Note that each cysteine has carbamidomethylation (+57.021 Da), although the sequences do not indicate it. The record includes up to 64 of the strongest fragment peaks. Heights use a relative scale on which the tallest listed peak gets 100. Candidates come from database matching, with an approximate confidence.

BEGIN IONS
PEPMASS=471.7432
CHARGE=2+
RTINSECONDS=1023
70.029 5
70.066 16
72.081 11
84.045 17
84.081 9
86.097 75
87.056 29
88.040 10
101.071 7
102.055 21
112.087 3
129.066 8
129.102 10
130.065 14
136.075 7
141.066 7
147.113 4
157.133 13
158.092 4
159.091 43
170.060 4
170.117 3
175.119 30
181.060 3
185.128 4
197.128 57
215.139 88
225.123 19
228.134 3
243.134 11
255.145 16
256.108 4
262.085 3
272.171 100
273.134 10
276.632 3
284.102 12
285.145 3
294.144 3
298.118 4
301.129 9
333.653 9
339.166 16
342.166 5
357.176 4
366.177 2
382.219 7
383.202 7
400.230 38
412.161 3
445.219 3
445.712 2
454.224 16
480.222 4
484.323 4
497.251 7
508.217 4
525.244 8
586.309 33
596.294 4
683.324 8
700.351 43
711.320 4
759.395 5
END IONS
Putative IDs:
* ELNWQPR	0.99
Modified residues: none
Calculated mass: 941.4719 Da
Error: -0.1 ppm
Matched intensity: 72%
Protein's organism: Acetivibrio thermocellus
Measured neutral mass: 941.472 Da
Fragment assignments: 272.17 y2 | 215.14 a2 | 86.10 immonium L/I | 700.35 y5 | 159.09 immonium W | 400.23 y3 | 586.31 y4 | 175.12 y1 | 87.06 immonium N | 102.06 a1 | 225.12 b2-H2O | 84.05 immonium E-H2O | 255.15 y2-NH3 | 339.17 b3-H2O | 70.07 immonium P | 243.13 b2 | 273.13 internal-NW-CO | 301.13 internal-NW | 683.32 y5-NH3 | 525.24 b4-H2O | 382.22 y3-H2O | 383.20 y3-NH3 | 101.07 immonium Q | 342.17 y5-NH3++ | 158.09 y1-NH3 | 357.18 b3 | 112.09 immonium R-NH3 | 228.13 internal-LN | 285.15 y4-NH3++

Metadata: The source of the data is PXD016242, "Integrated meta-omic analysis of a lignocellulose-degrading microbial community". The sample was digested using trypsin. How were the spectra acquired? On Q Exactive, using HCD.